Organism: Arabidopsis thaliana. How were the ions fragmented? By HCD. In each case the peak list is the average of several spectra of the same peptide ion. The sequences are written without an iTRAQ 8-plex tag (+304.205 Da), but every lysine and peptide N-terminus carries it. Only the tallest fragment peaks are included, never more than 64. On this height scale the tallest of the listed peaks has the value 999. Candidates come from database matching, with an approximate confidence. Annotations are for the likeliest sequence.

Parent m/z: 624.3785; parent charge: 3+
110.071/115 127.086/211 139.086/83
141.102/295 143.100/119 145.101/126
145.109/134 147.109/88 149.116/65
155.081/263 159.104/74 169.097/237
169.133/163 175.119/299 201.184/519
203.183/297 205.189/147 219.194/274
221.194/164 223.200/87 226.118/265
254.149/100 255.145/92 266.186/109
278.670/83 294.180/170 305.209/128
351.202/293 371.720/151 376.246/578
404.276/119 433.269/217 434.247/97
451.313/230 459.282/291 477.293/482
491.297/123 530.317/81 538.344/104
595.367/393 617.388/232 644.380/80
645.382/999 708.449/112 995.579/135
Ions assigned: 226.12 (GPA internal); 254.15 (PVG internal); 294.18 (PPV internal); 305.21 (cleaved tag); 351.20 (PPVG internal); 376.25 (b1); 451.31 (y1); 459.28 (b2-H2O); 477.29 (b2); 538.34 (y2); 595.37 (y3); 617.39 (a4); 645.38 (b4); 708.45 (y4); 995.58 (b8)
Best hit: ATPAPPVGPALGSK [99%]
Formula: C71[13C]14H143N21[15N]2O23
Monoisotopic mass: 1870.1138 Da
Stretches of unproven order: P3-A4, P5-G8, P9-A10